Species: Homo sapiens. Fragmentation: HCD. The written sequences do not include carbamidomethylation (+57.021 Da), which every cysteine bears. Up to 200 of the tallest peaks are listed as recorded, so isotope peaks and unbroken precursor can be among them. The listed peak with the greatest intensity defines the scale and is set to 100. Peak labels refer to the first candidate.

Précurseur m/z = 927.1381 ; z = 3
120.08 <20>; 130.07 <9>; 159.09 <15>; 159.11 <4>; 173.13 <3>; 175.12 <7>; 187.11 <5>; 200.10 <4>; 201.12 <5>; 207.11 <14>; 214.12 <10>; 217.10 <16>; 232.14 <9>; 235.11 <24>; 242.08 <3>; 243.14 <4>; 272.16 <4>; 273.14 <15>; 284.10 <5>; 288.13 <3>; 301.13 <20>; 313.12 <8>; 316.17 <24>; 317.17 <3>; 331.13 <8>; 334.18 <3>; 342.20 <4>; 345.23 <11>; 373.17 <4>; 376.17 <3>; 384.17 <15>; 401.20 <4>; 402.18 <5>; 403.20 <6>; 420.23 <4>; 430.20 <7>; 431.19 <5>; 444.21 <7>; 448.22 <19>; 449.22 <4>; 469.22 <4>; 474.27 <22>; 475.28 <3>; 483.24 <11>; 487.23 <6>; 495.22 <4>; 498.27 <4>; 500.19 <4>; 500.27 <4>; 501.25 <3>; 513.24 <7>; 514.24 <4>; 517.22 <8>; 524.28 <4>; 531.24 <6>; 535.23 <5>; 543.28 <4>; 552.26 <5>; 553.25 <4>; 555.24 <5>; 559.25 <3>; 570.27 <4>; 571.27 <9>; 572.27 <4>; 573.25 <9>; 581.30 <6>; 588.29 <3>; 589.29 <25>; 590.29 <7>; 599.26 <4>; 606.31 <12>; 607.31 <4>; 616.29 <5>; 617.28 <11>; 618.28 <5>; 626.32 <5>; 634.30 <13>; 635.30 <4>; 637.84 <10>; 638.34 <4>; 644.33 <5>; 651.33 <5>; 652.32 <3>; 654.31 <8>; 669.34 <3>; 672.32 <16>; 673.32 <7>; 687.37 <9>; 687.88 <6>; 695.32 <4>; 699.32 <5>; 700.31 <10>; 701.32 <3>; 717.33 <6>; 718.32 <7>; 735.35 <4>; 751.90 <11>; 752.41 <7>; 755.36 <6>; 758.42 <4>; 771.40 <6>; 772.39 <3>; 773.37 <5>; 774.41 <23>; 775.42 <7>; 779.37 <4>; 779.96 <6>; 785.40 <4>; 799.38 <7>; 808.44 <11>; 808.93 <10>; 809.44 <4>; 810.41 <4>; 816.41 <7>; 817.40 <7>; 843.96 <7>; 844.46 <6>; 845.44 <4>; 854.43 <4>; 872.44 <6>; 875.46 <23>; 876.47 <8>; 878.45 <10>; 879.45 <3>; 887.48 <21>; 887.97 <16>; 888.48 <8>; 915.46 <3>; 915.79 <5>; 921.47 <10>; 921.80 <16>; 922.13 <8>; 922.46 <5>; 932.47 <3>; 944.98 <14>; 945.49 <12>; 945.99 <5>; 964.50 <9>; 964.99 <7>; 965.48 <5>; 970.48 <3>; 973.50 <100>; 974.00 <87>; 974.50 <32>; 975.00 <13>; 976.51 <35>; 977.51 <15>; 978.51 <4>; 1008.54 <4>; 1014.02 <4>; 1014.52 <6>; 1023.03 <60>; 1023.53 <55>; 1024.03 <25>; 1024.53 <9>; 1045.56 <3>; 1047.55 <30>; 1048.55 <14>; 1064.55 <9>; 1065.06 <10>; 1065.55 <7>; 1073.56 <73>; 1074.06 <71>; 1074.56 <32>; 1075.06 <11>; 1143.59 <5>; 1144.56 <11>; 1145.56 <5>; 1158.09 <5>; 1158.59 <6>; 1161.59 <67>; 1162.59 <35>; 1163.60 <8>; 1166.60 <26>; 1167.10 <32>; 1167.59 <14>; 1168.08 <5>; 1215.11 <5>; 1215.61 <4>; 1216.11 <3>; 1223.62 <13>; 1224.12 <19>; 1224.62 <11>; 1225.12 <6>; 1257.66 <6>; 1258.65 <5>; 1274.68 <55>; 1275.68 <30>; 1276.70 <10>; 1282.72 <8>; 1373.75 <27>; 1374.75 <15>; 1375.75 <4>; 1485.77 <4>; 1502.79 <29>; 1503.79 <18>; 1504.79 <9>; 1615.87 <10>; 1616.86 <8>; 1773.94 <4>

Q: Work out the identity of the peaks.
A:
y1+ +R 175.12
y2+ +G 232.14
y3+ +L 345.23
y4+ +E 474.27
y5+ +D 589.29
y7+ +GK 774.41
y8+ +T 875.46
y9+ +T 976.51
y10+ +A 1047.55
y10++ 524.28
y11+ +N 1161.59
y11++ 581.30
y12+ +I 1274.68
y12++ 637.84
y13+ +V 1373.75
y13++ 687.37
y14+ +E 1502.79
y14++ 751.90
y15+ +I 1615.87
y15++ 808.44
y16++ +A 843.96
y17+ +S 1773.94
y17++ 887.48
y18++ +D 944.98
y19++ +G 973.50
y20++ +V 1023.03
y21++ +T 1073.56
y22++ +W 1166.60
y23++ +N 1223.62
b2+ +FS 235.11
b3+ +V 334.18
b4+ +N 448.22
b5+ +W 634.30
b6+ +T 735.35
y11-H2O+ 1143.59
y11-NH3+ 1144.56
y12-NH3+ 1257.66
y14-NH3+ 1485.77
y19-H2O++ 964.50
y20-H2O++ 1014.02
y20-NH3++ 1014.52
y21-H2O++ 1064.55
y22-NH3++ 1158.09
y23-NH3++ 1215.11
b2-H2O+ 217.10
b3-H2O+ 316.17
b4-NH3+ 431.19
b5-H2O+ 616.29
b5-NH3+ 617.28
b6-NH3+ 718.32
b7-H2O+ 816.41
a2+ 207.11
a4+ 420.23
a5+ 606.31
prec-NH3+++ 921.47
SV-CO internal 159.11
TV-CO internal 173.13
SV internal 187.11
TV internal 201.12
VN internal 214.12
IE internal 243.14
SAI internal 272.16
WT internal 288.13
GDSA internal 331.13
IEV internal 342.20
KDE internal 373.17
NWT-H2O internal 384.17
SAIE internal 401.20
NWT internal 402.18
SVNW internal 487.23
VNWT internal 501.25
immonium F 120.08
immonium W 159.09
b3-H2O+ isotope 317.17
y4+ isotope 475.28
a5+ isotope 607.31
b5-NH3+ isotope 618.28
b5+ isotope 635.30
y12++ isotope 638.34
y13++ isotope 687.88
y14++ isotope 752.41
y7+ isotope 775.42
y15++ isotope 808.93
y15++ 2nd isotope 809.44
y16++ isotope 844.46
y8+ isotope 876.47
y17++ isotope 887.97
y17++ 2nd isotope 888.48
prec-NH3+++ isotope 921.80
prec-NH3+++ 2nd isotope 922.13
prec-NH3+++ 3rd isotope 922.46
y18++ isotope 945.49
y18++ 2nd isotope 945.99
y19++ isotope 974.00
y19++ 2nd isotope 974.50
y19++ 3rd isotope 975.00
y9+ isotope 977.51
y9+ 2nd isotope 978.51
y20++ isotope 1023.53
y20++ 2nd isotope 1024.03
y20++ 3rd isotope 1024.53
y10+ isotope 1048.55
y21-H2O++ isotope 1065.06
y21-H2O++ 2nd isotope 1065.55
y21++ isotope 1074.06
y21++ 2nd isotope 1074.56
y21++ 3rd isotope 1075.06
y11-NH3+ isotope 1145.56
y22-NH3++ isotope 1158.59
y11+ isotope 1162.59
y11+ 2nd isotope 1163.60
y22++ isotope 1167.10
y22++ 2nd isotope 1167.59
y23-NH3++ isotope 1215.61
y23-NH3++ 2nd isotope 1216.11
y23++ isotope 1224.12
y23++ 2nd isotope 1224.62
y23++ 3rd isotope 1225.12
y12-NH3+ isotope 1258.65
y12+ isotope 1275.68
y13+ isotope 1374.75
y13+ 2nd isotope 1375.75
y14+ isotope 1503.79
y14+ 2nd isotope 1504.79
y15+ isotope 1616.86

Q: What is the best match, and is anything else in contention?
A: FSVNWTVGDSAIEVINATTGKDELGR (confidence 0.99)

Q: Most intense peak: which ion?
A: The m/z 973.50 peak is y19++, meaning the last 19 residues (GDSAIEVINATTGKDELGR), charge 2+.

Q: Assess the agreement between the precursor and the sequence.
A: The theoretical value, m/z 927.1348, yields a relative error of +3.6 ppm.